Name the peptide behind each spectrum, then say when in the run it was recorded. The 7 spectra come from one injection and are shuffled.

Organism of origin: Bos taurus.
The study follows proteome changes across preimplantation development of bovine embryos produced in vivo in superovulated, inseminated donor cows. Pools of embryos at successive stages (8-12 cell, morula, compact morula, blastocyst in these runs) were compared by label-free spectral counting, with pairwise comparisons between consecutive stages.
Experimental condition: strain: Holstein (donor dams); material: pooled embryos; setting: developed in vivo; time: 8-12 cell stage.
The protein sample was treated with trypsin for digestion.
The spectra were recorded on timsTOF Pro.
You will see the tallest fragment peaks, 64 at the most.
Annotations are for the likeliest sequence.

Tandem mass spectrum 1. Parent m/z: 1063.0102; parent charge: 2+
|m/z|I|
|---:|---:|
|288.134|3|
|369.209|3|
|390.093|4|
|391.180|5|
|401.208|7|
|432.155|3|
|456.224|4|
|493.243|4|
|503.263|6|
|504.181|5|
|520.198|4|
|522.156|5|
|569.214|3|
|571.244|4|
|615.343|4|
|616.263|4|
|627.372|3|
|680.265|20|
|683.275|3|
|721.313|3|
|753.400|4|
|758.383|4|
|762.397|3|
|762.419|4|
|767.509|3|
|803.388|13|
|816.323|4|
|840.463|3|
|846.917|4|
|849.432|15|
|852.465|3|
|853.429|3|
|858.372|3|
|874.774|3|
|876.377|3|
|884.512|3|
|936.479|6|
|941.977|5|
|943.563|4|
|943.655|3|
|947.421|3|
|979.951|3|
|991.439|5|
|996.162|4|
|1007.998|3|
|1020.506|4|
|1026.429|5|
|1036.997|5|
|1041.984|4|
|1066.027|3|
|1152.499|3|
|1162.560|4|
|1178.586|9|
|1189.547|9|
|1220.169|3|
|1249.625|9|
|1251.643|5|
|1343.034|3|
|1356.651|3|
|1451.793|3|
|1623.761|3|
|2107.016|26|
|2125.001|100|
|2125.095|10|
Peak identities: y3 at 401.208 | y5 at 615.343 | b6 at 680.265 | y6 at 762.419 | y14++ at 803.388 | y15++ at 846.917 | y7 at 849.432 | b8-H2O at 858.372 | b8 at 876.377 | y8 at 936.479 | b9 at 947.421 | y10 at 1178.586 | b11 at 1189.547 | y11 at 1249.625 | b15 at 1623.761 | precursor at 2125.001
Likeliest peptide: LFGDSC[Carbamidomethyl]PVAELSSFLTPER (99%)
Recorded at 95.1 min

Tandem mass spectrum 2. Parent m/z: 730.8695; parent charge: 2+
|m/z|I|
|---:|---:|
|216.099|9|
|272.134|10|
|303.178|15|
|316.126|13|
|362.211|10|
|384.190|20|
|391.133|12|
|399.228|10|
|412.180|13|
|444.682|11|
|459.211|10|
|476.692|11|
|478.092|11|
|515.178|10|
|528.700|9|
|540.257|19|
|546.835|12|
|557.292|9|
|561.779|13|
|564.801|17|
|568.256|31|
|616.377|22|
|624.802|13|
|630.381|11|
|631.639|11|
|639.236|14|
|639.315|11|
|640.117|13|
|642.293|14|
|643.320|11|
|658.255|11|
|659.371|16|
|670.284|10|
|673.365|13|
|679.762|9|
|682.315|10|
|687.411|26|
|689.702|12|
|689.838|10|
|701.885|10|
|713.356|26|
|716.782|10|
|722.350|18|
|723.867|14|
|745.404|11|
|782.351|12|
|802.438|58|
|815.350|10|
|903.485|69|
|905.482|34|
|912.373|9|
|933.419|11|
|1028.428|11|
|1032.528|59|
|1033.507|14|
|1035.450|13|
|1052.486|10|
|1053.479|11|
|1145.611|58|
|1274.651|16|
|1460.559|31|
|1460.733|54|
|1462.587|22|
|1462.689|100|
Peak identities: y2 at 303.178 | b2 at 316.126 | y10-NH3++ at 564.801 | y5 at 616.377 | y6 at 687.411 | precursor-NH3++ at 722.350 | y7 at 802.438 | y8 at 903.485 | y9 at 1032.528 | y10 at 1145.611 | y11 at 1274.651 | precursor at 1460.733
Likeliest peptide: WELETDATVLQR (99%)
Recorded at 64.2 min

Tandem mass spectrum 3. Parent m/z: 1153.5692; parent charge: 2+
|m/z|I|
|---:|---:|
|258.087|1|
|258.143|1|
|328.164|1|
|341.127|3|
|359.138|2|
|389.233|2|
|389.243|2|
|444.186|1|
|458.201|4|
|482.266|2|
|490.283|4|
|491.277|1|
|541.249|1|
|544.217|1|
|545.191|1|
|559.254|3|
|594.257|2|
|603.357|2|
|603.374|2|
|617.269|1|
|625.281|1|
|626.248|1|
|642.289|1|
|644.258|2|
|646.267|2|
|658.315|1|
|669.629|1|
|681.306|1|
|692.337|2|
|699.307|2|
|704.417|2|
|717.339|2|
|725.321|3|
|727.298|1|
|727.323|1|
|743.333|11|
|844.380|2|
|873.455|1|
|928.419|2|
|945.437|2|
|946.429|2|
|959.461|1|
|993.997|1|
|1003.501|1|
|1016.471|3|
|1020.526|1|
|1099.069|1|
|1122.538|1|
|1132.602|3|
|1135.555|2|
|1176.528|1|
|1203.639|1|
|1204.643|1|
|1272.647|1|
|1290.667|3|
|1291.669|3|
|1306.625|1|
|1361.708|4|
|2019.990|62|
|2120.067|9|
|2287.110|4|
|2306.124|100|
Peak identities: a3 at 258.143 | y3 at 389.243 | y4 at 490.283 | y5 at 603.374 | b6-H2O at 626.248 | b6 at 644.258 | y6 at 704.417 | b7-H2O at 725.321 | b7 at 743.333 | b8 at 844.380 | y17-H2O++ at 873.455 | b9 at 945.437 | b10 at 1016.471 | y10 at 1132.602 | y11 at 1203.639 | y11 13C at 1204.643 | y12-H2O at 1272.647 | y12 at 1290.667 | y12 13C at 1291.669 | y13 at 1361.708 | y20 at 2120.067 | precursor at 2306.124
Likeliest peptide: GEVPC[Carbamidomethyl]TVTTASALDEATLTELK (99%)
Recorded at 76.6 min

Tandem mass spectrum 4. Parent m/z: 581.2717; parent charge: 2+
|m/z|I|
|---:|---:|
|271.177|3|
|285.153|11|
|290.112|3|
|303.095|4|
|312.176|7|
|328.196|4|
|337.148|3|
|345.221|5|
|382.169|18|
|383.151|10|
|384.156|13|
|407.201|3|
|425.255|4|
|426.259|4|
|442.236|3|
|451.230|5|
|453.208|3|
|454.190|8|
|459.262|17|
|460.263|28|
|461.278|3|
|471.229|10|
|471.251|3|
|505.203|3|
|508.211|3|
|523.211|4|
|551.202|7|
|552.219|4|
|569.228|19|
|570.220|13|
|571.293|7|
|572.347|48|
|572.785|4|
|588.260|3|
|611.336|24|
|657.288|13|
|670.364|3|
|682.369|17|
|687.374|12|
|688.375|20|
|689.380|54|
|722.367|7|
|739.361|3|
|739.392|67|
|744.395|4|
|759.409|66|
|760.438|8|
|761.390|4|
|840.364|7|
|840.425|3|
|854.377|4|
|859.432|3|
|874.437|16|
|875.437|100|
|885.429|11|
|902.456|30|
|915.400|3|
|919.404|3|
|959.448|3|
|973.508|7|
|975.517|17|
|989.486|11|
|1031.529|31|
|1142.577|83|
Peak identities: y2 at 312.176 | y3 at 425.255 | a6 at 523.211 | b6 at 551.202 | y4 at 611.336 | y5 at 682.369 | y6-NH3 at 722.367 | y6 at 739.392 | y7-NH3 at 885.429 | y7 at 902.456 | y8 at 989.486
Likeliest peptide: DGSYGAWLHR (99%)
Recorded at 36.3 min

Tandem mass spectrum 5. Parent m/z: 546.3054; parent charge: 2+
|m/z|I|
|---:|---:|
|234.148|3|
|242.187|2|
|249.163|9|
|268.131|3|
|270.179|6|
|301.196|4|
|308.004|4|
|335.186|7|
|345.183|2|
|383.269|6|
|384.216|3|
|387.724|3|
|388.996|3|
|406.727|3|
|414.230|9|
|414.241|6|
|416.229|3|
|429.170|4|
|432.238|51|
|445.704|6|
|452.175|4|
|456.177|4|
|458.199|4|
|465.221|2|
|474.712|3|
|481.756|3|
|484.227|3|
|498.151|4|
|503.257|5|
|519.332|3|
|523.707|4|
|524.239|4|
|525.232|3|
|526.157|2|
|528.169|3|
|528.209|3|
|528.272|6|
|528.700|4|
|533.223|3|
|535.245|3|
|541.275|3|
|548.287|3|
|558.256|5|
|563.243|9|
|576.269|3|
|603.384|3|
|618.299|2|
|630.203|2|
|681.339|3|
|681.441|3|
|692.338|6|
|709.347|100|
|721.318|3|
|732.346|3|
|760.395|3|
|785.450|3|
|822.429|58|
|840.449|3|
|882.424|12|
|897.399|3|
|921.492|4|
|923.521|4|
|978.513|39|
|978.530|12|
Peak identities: y2 at 234.148 | a3 at 242.187 | b3 at 270.179 | y3 at 335.186 | b4 at 383.269 | y4-H2O at 414.230 | y4 at 432.238 | y5-H2O at 528.272 | y6-NH3 at 692.338 | y6 at 709.347 | y7 at 822.429 | b8-H2O at 840.449 | y8 at 921.492 | y9 at 978.530
Likeliest peptide: LGVIYNPTSK (99%)
Recorded at 38.8 min

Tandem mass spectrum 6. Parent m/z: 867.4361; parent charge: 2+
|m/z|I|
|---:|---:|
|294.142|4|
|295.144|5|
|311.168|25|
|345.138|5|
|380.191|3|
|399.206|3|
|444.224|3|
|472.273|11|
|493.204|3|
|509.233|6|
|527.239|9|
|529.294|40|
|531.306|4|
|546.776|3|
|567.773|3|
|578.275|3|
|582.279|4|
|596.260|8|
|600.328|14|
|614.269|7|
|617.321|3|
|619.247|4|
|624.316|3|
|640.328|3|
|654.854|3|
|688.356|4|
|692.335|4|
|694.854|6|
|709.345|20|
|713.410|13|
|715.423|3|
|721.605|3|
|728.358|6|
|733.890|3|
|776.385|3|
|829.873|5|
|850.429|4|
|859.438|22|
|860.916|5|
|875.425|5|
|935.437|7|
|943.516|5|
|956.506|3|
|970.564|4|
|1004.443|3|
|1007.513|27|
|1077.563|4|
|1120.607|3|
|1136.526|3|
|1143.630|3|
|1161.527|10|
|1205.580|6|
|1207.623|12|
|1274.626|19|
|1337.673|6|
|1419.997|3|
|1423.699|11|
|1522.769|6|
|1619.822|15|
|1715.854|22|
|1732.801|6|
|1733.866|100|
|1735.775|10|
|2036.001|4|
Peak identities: b3-NH3 at 294.142 | b3 at 311.168 | b4-H2O at 380.191 | y4 at 472.273 | b5-H2O at 509.233 | b5 at 527.239 | y5 at 529.294 | b6-H2O at 596.260 | y6 at 600.328 | b6 at 614.269 | b7-H2O at 709.345 | y7 at 713.410 | y9-CH4SO at 943.516 | b9-NH3 at 1004.443 | y9 at 1007.513 | y10 at 1120.607 | y11-CH4SO at 1143.630 | b11 at 1205.580 | y11 at 1207.623 | y13 at 1423.699 | y14 at 1522.769 | y15 at 1619.822 | precursor at 1733.866
Likeliest peptide: NPVSESIFM[Oxidation]LAGPDLK (99%)
Recorded at 79.3 min

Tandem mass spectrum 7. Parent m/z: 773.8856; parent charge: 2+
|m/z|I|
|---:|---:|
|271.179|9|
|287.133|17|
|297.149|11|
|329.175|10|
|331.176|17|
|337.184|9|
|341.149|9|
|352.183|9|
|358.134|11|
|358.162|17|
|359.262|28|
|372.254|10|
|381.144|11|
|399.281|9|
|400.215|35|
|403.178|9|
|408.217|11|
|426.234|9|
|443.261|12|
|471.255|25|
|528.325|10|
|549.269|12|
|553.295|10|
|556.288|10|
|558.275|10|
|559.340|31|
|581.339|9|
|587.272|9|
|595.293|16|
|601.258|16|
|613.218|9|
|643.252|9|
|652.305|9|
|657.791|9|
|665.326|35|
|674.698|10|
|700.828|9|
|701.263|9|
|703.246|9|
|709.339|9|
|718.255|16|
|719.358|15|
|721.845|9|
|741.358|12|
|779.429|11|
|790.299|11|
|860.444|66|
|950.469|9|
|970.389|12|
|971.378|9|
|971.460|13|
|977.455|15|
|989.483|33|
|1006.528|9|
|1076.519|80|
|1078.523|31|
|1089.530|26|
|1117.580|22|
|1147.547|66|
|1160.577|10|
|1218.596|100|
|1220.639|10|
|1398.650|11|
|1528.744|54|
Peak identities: int(SQA) at 287.133 | b3 at 329.175 | y3 at 359.262 | b4 at 400.215 | b5 at 471.255 | b6 at 558.275 | y5 at 559.340 | y7 at 860.444 | y8 at 989.483 | y9 at 1076.519 | y10 at 1147.547 | y11 at 1218.596
Likeliest peptide: LSQAASEDWEAVLK (99%)
Recorded at 64.8 min